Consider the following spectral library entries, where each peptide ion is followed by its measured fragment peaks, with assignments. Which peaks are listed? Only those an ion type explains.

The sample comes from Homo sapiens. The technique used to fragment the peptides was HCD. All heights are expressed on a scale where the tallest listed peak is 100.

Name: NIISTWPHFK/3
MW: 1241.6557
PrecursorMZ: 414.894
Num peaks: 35
110.072 6 H immonium
120.081 3 F immonium
129.103 5 y1-H2O
130.087 3 y1-NH3
147.113 5 y1
159.092 42 W immonium
161.092 6 internal ST-CO
173.129 11 internal IS-CO
183.114 23 internal IS-H2O
189.088 5 internal ST
200.140 100 a2
201.124 8 internal IS
207.125 7 internal PH-CO
228.135 17 b2
235.120 45 internal PH
257.141 4 internal HF-CO
260.141 10 internal TW-CO
264.651 6 y4++
270.125 3 internal TW-H2O
285.136 12 internal HF
288.135 6 internal TW
294.182 20 y2
349.178 9 y5-NH3++
357.691 6 y5++
382.189 8 internal PHF
399.209 3 y6-H2O++
408.213 3 y6++
431.242 24 y3
442.727 3 y7-H2O++
451.732 6 y7++
510.285 7 y4-H2O
528.295 89 y4
714.375 16 y5
815.422 13 y6
902.455 30 y7
ID confidence: confident, 99%

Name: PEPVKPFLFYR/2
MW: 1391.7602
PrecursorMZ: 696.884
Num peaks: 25
120.081 9 F immonium
136.076 1 Y immonium
169.134 14 internal PV-CO
175.119 3 y1
197.129 15 internal PV
199.108 19 a2
209.092 4 b2-H2O
227.103 23 b2
228.171 4 internal VK
245.129 1 internal PF
324.155 5 b3
325.224 22 internal PVK
395.228 4 a4
423.225 10 b4
485.250 3 y3
485.780 4 y7++
551.319 4 b5
583.840 24 y9++
598.334 1 y4
639.359 1 y10-H2O++
745.407 1 y5
842.457 100 y6
970.549 18 y7
1069.622 3 y8
1166.674 33 y9
ID confidence: confident, 99%

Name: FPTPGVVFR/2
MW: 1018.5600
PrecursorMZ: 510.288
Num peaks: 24
120.081 63 F immonium
155.081 8 internal PG
158.092 4 y1-NH3
171.113 27 internal PT-CO
175.119 19 y1
181.097 4 internal PT-H2O
199.108 23 internal PT
217.134 23 a2
245.128 25 b2
254.150 6 internal PGV
305.161 3 y2-NH3
337.703 41 y6++
346.175 9 b3
353.219 3 internal PGVV
379.221 12 y7-H2O++
388.229 5 y7++
421.255 6 y3
436.753 4 y8++
520.323 6 y4
577.345 18 y5
657.376 4 y6-NH3
674.398 100 y6
775.446 31 y7
872.500 10 y8
ID confidence: confident, 99%